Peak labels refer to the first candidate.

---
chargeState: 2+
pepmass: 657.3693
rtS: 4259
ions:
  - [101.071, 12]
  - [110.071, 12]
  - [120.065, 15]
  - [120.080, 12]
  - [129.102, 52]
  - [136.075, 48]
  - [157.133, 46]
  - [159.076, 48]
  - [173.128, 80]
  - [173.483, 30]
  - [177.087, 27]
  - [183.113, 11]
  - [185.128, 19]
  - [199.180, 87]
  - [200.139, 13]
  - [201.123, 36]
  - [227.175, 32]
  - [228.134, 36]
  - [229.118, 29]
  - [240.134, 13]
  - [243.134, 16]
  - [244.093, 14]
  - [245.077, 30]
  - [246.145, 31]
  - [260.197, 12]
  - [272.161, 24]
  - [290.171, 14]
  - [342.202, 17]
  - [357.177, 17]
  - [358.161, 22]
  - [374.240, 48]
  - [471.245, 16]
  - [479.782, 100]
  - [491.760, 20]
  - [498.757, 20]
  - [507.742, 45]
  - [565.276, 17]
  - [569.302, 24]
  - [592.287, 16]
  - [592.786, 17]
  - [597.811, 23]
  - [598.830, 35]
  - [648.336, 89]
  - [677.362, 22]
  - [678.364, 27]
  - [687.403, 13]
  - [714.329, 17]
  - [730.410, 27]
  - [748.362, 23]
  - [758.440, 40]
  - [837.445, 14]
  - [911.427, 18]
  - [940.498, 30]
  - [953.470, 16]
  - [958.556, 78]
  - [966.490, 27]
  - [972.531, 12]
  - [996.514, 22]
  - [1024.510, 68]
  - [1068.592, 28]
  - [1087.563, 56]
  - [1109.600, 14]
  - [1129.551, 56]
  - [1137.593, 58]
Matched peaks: a2 = 199.180, y9 = 1087.563, y3 = 374.240, y2-H2O = 228.134, b10^2 = 598.830, b2 = 227.175, y2 = 246.145, b8 = 940.498, y2-NH3 = 229.118, b9 = 1068.592, y6 = 730.410, LDE internal = 358.161, IEN internal = 357.177, b3 = 342.202, b4 = 471.245, y8 = 972.531, imm Q = 101.071
Candidates:
* LLDEIENIKQV, firm, 99%
Precursor error: +0.2 ppm; Matched intensity: 27%; Backbone bonds with an ion: 7 of 10; Protein: Exocyst complex component 4 (EXOC4, Q96A65); Protein positions: 127-137; Organism: Homo sapiens; Precursor neutral mass: 1312.724 Da
Probable co-eluting peptide: ALYEDRYLLGT (2+), giving y1 = 120.065, y2 = 177.087, b2 = 185.128, y3 = 290.171, b6 = 748.362, y7 = 837.445, b7 = 911.427, y8 = 966.490, b8 = 1024.510, y9 = 1129.551, b9 = 1137.593

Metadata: The sample originates from Homo sapiens. Conditions of this sample: run type: fraction series; strain: SK-N-MC expressing HLA-A*02:01; material: cells; health: Ewing sarcoma; treatment: interferon gamma; dose: 100 IU/mL; time: 24 h; extract: HLA class I peptides (bb7.2 immunoprecipitation); fraction: 2. A protease was not used on the sample before the peptides were measured. Recorded with HCD fragmentation (instrument: Orbitrap Fusion).